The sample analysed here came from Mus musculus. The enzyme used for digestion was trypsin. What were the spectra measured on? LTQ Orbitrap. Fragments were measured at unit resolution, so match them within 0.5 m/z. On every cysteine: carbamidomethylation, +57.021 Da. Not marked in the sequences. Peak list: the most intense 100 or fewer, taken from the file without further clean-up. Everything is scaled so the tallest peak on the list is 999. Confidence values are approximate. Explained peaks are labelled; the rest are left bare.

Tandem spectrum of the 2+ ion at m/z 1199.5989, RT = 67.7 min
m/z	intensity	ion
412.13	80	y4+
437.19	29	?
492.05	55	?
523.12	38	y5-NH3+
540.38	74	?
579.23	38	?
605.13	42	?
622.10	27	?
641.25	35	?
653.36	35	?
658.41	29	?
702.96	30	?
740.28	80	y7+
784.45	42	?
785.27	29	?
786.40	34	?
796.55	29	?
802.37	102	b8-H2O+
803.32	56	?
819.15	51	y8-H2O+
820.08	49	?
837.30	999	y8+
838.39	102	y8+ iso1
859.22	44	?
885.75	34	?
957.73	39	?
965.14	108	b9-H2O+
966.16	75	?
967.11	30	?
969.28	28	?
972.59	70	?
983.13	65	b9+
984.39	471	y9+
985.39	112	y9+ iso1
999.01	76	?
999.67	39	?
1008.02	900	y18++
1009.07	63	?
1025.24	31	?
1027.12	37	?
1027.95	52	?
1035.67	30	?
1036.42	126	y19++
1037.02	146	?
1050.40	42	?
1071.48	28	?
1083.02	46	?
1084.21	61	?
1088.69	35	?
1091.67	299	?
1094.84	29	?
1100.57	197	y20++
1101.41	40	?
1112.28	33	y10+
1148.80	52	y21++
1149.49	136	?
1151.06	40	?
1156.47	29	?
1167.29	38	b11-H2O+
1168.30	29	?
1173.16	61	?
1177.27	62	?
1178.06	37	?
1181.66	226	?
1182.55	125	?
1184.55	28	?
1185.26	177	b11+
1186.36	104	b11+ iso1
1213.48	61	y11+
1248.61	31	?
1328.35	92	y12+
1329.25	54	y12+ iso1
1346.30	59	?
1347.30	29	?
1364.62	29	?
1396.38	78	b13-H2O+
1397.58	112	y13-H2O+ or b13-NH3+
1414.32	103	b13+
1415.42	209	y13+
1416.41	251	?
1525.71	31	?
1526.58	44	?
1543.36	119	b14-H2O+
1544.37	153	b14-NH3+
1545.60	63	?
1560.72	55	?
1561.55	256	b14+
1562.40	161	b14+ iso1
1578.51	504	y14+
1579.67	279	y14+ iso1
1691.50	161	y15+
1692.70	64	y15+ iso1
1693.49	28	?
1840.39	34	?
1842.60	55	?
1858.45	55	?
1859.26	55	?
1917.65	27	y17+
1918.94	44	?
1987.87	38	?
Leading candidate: TPQGPPEIYSDTQFPSLQSTAK[Label:13C(6)] (very high, 99%)
Formula: C100[13C]6H162N26O37; Backbone bonds with an ion: 15 of 21; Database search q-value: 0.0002; From protein: Protein CDV3 (Cdv3, Q4VAA2); Stretches of unproven order: P6-E7, S16-Q18, S19-K22